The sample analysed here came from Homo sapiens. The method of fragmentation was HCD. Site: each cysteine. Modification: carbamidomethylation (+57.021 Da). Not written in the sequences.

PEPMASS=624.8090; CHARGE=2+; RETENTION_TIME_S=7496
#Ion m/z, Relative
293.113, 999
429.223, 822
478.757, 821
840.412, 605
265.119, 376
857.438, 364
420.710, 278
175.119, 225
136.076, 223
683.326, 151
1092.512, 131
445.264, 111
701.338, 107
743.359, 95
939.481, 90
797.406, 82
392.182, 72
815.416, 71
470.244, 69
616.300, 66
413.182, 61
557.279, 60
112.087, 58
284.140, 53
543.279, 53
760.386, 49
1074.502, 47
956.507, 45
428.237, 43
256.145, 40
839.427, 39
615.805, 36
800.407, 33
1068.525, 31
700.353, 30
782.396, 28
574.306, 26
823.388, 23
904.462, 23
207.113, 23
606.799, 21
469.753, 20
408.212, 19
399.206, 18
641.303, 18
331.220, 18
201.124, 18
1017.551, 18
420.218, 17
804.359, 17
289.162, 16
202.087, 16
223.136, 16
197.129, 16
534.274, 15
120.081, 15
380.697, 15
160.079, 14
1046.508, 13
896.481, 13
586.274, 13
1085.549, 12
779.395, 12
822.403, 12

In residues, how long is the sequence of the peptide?
The peptide has 9 residues.

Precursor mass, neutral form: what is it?
The m/z less the proton mass (1.00728), all multiplied by 2, is 1247.603 Da.

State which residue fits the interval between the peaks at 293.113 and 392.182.
The interval measures 99.069 and matches valine (V), residue mass 99.068.

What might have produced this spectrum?
YEVPWENRR (very high)

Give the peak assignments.
y1 175.119, y2 331.220, y3 445.264, y4 574.306, y5 760.386, y5++ 380.697, y6 857.438, y6++ 429.223, y7 956.507, y7++ 478.757, y8 1085.549, y8++ 543.279, b2 293.113, b3 392.182, b6 804.359, b8 1074.502, y3-NH3 428.237, y4-NH3 557.279, y5-NH3 743.359, y6-H2O 839.427, y6-NH3 840.412, y6-H2O++ 420.218, y6-NH3++ 420.710, y7-NH3 939.481, y7-H2O++ 469.753, y7-NH3++ 470.244, y8-NH3 1068.525, y8-H2O++ 534.274, a2 265.119, a8 1046.508, prec-H2O++ 615.805, prec-NH3++ 616.300, internal-VP 197.129, internal-PW-CO 256.145, internal-PW 284.140, internal-PWE 413.182, internal-WENR 586.274, internal-PWENR 683.326, R-NH3 immonium 112.087, Y immonium 136.076

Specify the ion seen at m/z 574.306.
m/z 574.306 = y4; the last 4 residues (ENRR), charge 1+.

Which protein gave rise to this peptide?
Cystatin-SN (CST1, P01037), residues 123 to 131.

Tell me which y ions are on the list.
y1, y2, y3, y4, y5, y6, y7 and y8.

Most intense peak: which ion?
m/z 293.113 is labelled b2, which refers to the first 2 residues (YE), charge 1+.